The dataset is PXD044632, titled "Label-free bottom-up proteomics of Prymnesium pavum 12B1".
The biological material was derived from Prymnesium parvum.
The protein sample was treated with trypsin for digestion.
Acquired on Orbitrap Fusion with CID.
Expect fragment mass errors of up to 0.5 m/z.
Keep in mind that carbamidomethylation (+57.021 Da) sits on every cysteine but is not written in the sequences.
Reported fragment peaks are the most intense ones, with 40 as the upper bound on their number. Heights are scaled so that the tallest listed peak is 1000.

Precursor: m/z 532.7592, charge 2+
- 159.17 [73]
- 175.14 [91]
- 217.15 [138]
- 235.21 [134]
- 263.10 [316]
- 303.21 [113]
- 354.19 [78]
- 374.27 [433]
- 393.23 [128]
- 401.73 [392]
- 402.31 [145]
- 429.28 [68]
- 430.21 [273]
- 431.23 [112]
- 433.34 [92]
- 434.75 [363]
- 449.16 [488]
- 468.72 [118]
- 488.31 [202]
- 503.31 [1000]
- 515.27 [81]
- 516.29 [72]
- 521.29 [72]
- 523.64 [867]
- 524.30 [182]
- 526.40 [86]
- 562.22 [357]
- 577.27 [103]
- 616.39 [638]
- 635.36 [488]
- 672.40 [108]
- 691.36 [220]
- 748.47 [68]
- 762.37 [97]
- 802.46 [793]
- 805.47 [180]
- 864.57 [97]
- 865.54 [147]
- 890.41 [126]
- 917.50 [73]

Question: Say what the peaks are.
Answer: y1 +R = 175.14; y2 +Q = 303.21; y3 +A = 374.27; y4 +E = 503.31; y5 +L = 616.39; y6 +W = 802.46; y6^2 = 401.73; y7 +D = 917.50; b2 +FD = 263.10; b3 +W = 449.16; b4 +L = 562.22; b5 +E = 691.36; b6 +A = 762.37; b7 +Q = 890.41; a2 = 235.21; p-H2O^2 = 523.64; immonium W = 159.17

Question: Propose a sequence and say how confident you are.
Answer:
1. FDWLEAQR (confident, 99%)

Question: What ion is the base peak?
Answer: At m/z 503.31 the ion is y4, which denotes the last 4 residues (EAQR), charge 1+.

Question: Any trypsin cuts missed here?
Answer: None were missed.

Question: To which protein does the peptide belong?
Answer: Plastid lipid-associated protein/fibrillin conserved domain-containing protein (AB1Y20_016017, A0AB34K1W7), residues 161 to 168.

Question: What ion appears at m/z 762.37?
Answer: At m/z 762.37 the ion is b6, which denotes the first 6 residues (FDWLEA), charge 1+.